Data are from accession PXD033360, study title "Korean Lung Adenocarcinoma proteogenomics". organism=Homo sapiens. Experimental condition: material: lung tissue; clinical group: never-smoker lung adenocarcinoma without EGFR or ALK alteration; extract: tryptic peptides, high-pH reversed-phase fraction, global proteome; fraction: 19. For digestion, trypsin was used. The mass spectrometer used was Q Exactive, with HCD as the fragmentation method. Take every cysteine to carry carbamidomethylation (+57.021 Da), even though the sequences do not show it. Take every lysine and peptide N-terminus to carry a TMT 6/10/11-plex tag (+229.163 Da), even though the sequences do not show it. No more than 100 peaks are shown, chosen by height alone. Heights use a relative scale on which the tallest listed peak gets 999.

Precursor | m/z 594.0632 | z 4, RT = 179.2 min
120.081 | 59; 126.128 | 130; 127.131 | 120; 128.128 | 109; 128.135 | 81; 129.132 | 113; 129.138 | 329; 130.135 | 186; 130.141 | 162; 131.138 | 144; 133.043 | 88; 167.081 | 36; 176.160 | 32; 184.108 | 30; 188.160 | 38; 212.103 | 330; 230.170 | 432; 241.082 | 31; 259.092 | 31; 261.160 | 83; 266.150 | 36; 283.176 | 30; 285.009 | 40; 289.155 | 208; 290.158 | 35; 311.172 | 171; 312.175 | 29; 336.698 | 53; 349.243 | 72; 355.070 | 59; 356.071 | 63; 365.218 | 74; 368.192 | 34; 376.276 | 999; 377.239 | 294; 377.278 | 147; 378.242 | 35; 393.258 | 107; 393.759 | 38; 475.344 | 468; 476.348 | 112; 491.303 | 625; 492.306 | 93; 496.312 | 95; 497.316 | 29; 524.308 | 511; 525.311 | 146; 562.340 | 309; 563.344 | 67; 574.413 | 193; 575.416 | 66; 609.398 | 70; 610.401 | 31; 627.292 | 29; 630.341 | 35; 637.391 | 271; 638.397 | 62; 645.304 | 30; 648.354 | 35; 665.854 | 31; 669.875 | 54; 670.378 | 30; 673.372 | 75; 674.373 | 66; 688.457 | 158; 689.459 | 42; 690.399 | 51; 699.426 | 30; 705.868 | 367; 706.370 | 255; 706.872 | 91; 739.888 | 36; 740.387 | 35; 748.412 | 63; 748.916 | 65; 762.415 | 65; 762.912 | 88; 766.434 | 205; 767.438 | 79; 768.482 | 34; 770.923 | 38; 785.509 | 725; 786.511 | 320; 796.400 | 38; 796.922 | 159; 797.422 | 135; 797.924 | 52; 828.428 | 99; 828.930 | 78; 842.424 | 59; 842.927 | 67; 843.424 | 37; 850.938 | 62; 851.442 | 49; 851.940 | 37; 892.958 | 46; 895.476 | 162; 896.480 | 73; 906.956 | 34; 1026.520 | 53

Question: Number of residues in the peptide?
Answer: It has 15 residues.

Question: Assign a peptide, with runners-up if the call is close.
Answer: FFIEEMIRDLCQADK
Reliability: secure
Runners-up: none

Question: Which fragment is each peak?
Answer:
| m/z | ion |
|---|---|
| 120.081 | imm F |
| 126.128 | tag reporter |
| 127.131 | tag reporter |
| 128.128 | tag reporter |
| 128.135 | tag reporter |
| 129.132 | tag reporter |
| 129.138 | tag reporter |
| 130.135 | tag reporter |
| 130.141 | tag reporter |
| 131.138 | tag reporter |
| 133.043 | imm C(cam) |
| 230.170 | tag ion |
| 241.082 | internal EE-H2O |
| 259.092 | internal EE |
| 261.160 | internal FI |
| 336.698 | y(4)-H2O^2 |
| 349.243 | a(1) |
| 376.276 | y(1) |
| 377.239 | b(1) |
| 377.278 | y(1) M+1 |
| 378.242 | b(1) M+1 |
| 491.303 | y(2) |
| 492.306 | y(2) M+1 |
| 496.312 | a(2) |
| 497.316 | a(2) M+1 |
| 524.308 | b(2) |
| 525.311 | b(2) M+1 |
| 562.340 | y(3) |
| 563.344 | y(3) M+1 |
| 609.398 | a(3) |
| 610.401 | a(3) M+1 |
| 637.391 | b(3) |
| 638.397 | b(3) M+1 |
| 648.354 | b(8)^2 |
| 665.854 | y(9)-NH3^2 |
| 673.372 | y(4)-NH3 |
| 674.373 | y(4)-NH3 M+1 |
| 690.399 | y(4) |
| 705.868 | b(9)^2 |
| 706.370 | b(9)^2 M+1 |
| 706.872 | b(9)^2 M+2 |
| 739.888 | y(10)^2 |
| 740.387 | y(10)^2 M+1 |
| 762.415 | b(10)^2 |
| 762.912 | b(10)^2 M+1 |
| 766.434 | b(4) |
| 767.438 | b(4) M+1 |
| 842.424 | b(11)^2 |
| 842.927 | b(11)^2 M+1 |
| 843.424 | b(11)^2 M+2 |
| 895.476 | b(5) |
| 896.480 | b(5) M+1 |
| 1026.520 | b(6) |

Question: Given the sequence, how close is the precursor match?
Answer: -1.6 ppm, based on a calculated m/z of 594.0641.

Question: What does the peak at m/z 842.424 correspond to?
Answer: The peak at m/z 842.424 is the ion b(11)^2, which here means the first 11 residues (FFIEEMIRDLC), charge 2+.

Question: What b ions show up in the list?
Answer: b1, b2, b3, b4, b5, b6, b8, b9, b10 and b11.

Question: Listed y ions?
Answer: y1, y2, y3, y4 and y10.